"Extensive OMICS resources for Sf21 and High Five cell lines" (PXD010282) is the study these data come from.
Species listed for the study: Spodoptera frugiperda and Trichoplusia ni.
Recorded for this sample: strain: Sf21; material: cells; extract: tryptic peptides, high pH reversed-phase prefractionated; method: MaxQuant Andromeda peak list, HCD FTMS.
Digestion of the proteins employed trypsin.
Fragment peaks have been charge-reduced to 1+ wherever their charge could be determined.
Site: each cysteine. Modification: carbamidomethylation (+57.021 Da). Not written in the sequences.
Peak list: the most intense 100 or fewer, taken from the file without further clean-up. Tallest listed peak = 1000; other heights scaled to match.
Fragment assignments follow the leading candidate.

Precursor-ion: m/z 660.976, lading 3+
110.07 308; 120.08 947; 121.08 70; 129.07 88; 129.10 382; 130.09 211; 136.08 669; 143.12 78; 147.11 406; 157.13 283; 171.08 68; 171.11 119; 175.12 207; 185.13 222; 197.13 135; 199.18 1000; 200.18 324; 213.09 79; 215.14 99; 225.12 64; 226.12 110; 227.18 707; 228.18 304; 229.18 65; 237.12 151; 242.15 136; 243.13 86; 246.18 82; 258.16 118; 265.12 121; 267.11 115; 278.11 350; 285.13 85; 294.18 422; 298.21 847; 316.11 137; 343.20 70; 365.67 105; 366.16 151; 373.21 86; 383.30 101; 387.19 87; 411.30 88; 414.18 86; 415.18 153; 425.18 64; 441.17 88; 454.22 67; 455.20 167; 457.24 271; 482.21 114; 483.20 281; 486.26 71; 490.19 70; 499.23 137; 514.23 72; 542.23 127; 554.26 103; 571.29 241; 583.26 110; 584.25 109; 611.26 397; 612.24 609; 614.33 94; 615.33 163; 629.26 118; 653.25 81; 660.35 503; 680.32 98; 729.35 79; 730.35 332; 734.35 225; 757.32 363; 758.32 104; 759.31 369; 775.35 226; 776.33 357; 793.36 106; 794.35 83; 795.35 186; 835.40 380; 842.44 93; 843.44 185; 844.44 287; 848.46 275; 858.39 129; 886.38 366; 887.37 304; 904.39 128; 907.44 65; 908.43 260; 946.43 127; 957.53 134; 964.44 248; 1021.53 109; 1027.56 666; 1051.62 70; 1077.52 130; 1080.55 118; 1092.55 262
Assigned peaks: y1+ +K (147.11); y2+ +F (294.18); y3+ +Y (457.24); y4+ +N (571.29); y5+ +Y (734.35); y6+ +T (835.40); y7+ +E (964.44); y8+ +L (1077.52); b5+ (629.26); b6+ +F (776.33); b7+ +Q (904.39); y1-H2O+ (129.10); y1-NH3+ (130.09); y4-NH3+ (554.26); y7-H2O+ (946.43); b4-H2O+ (482.21); b4-NH3+ (483.20); b5-H2O+ (611.26); b5-NH3+ (612.24); b6-NH3+ (759.31); b7-H2O+ (886.38); b7-NH3+ (887.37); internal FHE (414.18); internal NYF (425.18); internal YNY (441.17); internal TYNY (542.23); imm(H) (110.07); imm(F) (120.08); imm(Y) (136.08); imm(F) isotope (121.08)
Putative peptide: QSFHEFQLETYNYFK (confidence 0.99)
Mods: none | Calculated monoisotopic mass: 1979.9054 Da | Share of listed intensity explained: 40% | Species: Spodoptera frugiperda | Measured neutral mass: 1979.906 Da | Residues the ladder does not order: Q1-E5